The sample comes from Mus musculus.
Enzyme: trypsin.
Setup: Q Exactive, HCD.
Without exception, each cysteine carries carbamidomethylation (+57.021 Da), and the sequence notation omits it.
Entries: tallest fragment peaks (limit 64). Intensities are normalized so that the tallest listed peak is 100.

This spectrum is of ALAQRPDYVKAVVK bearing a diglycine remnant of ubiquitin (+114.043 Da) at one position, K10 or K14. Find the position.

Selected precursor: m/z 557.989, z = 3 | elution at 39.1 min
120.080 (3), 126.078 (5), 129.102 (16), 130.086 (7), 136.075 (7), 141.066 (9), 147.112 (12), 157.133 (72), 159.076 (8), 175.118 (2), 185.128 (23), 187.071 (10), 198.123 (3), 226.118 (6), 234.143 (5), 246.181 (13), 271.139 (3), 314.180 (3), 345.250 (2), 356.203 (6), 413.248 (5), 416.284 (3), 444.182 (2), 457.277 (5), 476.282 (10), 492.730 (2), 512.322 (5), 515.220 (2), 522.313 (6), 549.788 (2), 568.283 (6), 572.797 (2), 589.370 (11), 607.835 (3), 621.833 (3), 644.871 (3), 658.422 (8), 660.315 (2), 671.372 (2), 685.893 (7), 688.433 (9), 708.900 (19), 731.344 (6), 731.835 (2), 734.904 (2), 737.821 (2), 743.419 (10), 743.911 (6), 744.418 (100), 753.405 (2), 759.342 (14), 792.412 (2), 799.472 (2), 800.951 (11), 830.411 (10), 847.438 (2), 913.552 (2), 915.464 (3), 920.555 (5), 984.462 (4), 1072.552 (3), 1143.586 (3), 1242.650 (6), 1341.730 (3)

The fragment evidence, y(1) at 147.112, y(2) at 246.181 and y(4) at 416.284, agrees with K10 but not with K14. The modification is located at K10, i.e. ALAQRPDYVK(gg)AVVK.

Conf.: 99%
Marked peaks: {"744.418": "y(12)^2", "157.133": "a(2)", "185.128": "b(2)", "708.900": "y(11)^2", "129.102": "y(1)-H2O", "246.181": "y(2)", "147.112": "y(1)", "658.422": "y(5)", "130.086": "y(1)-NH3", "136.075": "Y immonium", "522.313": "b(5)-H2O", "356.203": "int AQR", "413.248": "int VK(gg)A", "920.555": "y(7)", "416.284": "y(4)", "644.871": "y(10)^2", "915.464": "b(8)", "314.180": "int K(gg)A", "345.250": "y(3)"}